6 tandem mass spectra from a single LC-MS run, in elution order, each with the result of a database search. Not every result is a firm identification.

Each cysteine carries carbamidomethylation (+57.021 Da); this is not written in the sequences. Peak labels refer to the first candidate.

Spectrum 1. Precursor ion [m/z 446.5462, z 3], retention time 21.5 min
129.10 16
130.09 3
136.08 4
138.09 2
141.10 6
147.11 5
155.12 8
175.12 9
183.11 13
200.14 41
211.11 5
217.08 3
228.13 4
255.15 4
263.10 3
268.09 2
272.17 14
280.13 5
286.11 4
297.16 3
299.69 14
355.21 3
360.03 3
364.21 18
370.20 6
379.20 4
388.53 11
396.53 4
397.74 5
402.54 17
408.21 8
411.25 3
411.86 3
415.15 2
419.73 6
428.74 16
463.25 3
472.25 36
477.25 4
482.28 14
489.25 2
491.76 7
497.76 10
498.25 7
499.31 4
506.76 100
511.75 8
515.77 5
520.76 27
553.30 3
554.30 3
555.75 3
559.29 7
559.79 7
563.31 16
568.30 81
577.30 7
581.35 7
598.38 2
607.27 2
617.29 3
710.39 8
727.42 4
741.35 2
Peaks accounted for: y1 = 175.12; y2 = 272.17; y4 = 499.31; y5 = 598.38; y5++ = 299.69; y6 = 727.42; y6++ = 364.21; y7++ = 428.74; y8++ = 472.25; y9++ = 555.75; b2 = 228.13; y2-NH3 = 255.15; y3-NH3 = 411.25; y4-NH3 = 482.28; y5-NH3 = 581.35; y6-NH3 = 710.39; y6-H2O++ = 355.21; y7-H2O++ = 419.73; y8-H2O++ = 463.25; y9-H3PO4++ = 506.76; y10-H3PO4++ = 563.31; b2-NH3 = 211.11; b3-H3PO4 = 297.16; a2 = 200.14; internal-SE = 217.08
Sequence: NLS(+79.97)SEEVARPR (confidence 0.90); NLSS(+79.97)EEVARPR (confidence 0.10)
The fragments leave the site open.
Elemental formula: C51H89N18O22P | Theoretical neutral mass: 1336.6136 Da

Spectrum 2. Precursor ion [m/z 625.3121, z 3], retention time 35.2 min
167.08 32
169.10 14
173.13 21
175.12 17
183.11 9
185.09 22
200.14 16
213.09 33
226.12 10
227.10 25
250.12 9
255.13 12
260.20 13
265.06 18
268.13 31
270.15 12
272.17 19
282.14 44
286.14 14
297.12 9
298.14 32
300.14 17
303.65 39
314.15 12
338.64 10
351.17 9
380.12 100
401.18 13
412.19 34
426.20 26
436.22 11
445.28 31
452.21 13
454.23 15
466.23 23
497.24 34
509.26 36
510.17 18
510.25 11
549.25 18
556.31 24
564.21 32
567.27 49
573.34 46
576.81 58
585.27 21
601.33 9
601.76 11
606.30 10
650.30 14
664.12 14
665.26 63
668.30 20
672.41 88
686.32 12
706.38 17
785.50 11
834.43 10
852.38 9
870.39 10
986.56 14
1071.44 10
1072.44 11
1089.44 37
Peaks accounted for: y2 = 260.20; y4 = 445.28; y5 = 573.34; y6 = 672.41; y7 = 785.50; y9 = 986.56; b4 = 510.17; b10 = 1089.44; b11++ = 601.76; y5-NH3 = 556.31; b4-H3PO4 = 412.19; b5-H3PO4++ = 255.13; b6-H3PO4 = 606.30; b6-H3PO4++ = 303.65; internal-PPS = 282.14; internal-QGQ = 314.15; internal-PPPSS = 466.23
Sequence: ARDS(+79.97)PPPSSNIVQGQIK (confidence 0.99)
Elemental formula: C76H129N24O29P | Theoretical neutral mass: 1872.9095 Da

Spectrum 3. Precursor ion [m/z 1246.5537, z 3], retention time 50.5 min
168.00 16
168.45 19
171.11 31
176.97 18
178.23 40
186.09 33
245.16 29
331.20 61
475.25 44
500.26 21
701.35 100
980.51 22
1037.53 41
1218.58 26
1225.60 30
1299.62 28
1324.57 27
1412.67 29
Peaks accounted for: y3 = 331.20; y5 = 475.25; y7 = 701.35; y25++ = 1324.57; b2 = 171.11; y10-H3PO4 = 980.51; y11-H3PO4 = 1037.53; y13-H3PO4 = 1225.60; internal-GQ = 186.09
Sequence: GLGQMTTNADTDGDSYKDKTESVTSGPLS(+79.97)PEGSPSK (confidence 0.60); another sequence or form (confidence 0.40)

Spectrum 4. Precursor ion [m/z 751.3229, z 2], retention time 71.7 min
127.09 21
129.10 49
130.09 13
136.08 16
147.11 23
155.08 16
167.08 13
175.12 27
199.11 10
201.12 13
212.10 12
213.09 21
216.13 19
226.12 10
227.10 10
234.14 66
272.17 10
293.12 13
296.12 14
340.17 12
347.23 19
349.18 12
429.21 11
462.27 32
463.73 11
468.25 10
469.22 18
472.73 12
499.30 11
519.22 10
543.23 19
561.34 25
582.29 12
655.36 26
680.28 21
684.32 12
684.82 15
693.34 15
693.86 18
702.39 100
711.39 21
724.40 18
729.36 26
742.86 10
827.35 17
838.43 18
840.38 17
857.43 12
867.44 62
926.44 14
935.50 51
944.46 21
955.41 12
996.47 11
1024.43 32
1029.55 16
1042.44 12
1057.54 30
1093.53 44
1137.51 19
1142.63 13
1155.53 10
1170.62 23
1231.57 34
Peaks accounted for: y1 = 175.12; y5 = 655.36; y7 = 867.44; y8 = 996.47; y9 = 1093.53; b2 = 155.08; a2 = 127.09
Sequence: GPSS(+79.97)PEPDFSVFR (confidence 0.85); GPS(+79.97)SPEPDFSVFR (confidence 0.15)
The fragments leave the site open.
Elemental formula: C64H93N16O24P | Theoretical neutral mass: 1500.6286 Da
Looks chimeric with: HGGYQPSDEHKTDLNPDNLQGGDDLDPNYVLSSR, 5+, precursor 751.55. Ions: y3 = 349.18; y4 = 462.27; b5 = 543.23; y5 = 561.34; y6 = 724.40; y8 = 935.50

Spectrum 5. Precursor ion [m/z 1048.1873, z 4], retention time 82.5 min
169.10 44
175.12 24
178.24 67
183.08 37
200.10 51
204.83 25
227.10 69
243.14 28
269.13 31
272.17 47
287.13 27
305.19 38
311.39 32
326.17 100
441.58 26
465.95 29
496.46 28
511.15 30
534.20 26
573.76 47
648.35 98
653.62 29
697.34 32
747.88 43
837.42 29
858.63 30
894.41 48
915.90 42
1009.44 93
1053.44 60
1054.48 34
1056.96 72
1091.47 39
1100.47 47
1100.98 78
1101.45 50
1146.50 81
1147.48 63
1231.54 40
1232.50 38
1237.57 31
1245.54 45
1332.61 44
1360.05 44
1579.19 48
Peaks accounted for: y1 = 175.12; y2 = 272.17; y5 = 648.35; y7 = 894.41; y8 = 1009.44; y9 = 1146.50; y9++ = 573.76; y11 = 1332.61; y19++ = 1056.96; y20++ = 1100.47; y24++ = 1360.05; y28++ = 1579.19; b2 = 200.10; b3 = 287.13; y20-H2O++ = 1091.47; b2-NH3 = 183.08; b3-H2O = 269.13; internal-PA = 169.10; internal-PE = 227.10; internal-LE = 243.14; internal-PEV = 326.17; internal-PEVLEE = 697.34
Sequence: AQSAS(+79.97)VES(+79.97)IPEVLEECTSPADHSDSASVHDMDYVNPR (confidence 0.60); AQSASVES(+79.97)IPEVLEECTS(+79.97)PADHSDSASVHDMDYVNPR (confidence 0.10); AQS(+79.97)AS(+79.97)VESIPEVLEECTSPADHSDSASVHDMDYVNPR (confidence 0.05); AQS(+79.97)ASVES(+79.97)IPEVLEECTSPADHSDSASVHDMDYVNPR (confidence 0.05); another sequence or form (confidence 0.20)
The fragments leave the site open.

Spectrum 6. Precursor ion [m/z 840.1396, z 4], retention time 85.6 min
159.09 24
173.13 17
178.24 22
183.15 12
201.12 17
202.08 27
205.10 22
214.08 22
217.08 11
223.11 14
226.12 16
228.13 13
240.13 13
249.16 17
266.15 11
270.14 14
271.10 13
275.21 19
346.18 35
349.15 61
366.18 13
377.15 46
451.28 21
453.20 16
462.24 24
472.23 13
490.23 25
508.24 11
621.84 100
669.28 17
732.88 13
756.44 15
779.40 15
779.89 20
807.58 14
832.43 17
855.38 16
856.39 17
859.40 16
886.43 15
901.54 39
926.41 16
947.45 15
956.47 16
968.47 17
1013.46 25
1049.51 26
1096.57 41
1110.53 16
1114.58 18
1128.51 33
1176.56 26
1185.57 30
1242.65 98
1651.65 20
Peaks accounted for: y2 = 275.21; y7 = 901.54; y7++ = 451.28; y10 = 1242.65; y10++ = 621.84; y13++ = 779.40; b5 = 508.24; b11 = 1110.53; b3-H2O = 214.08; b4-H2O = 377.15; b5-H2O = 490.23; W immonium = 159.09
Sequence: SGSYLNSSINSAWS(+79.97)EHSLDPEDIRDELKK (confidence 0.20); SGSYLNSSINS(+79.97)AWSEHSLDPEDIRDELKK (confidence 0.10); SGSYLNSS(+79.97)INSAWSEHSLDPEDIRDELKK (confidence 0.10); SGSYLNS(+79.97)SINSAWSEHSLDPEDIRDELKK (confidence 0.05); another sequence or form (confidence 0.55)
The fragments leave the site open.

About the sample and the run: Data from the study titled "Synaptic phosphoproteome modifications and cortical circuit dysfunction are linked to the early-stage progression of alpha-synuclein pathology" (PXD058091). Species sampled: Mus musculus. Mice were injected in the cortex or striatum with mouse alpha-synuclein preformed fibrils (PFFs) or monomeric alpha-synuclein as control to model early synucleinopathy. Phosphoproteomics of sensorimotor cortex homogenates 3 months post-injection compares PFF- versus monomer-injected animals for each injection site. Sample details: strain: C57; material: sensorimotor cortex homogenate; treatment: monomeric alpha-synuclein (control); time: 3 months post-injection; extract: phosphopeptide enrichment (PolyMAC). Enzyme used for proteolysis: trypsin. Run on Orbitrap Fusion Lumos, fragmented with HCD.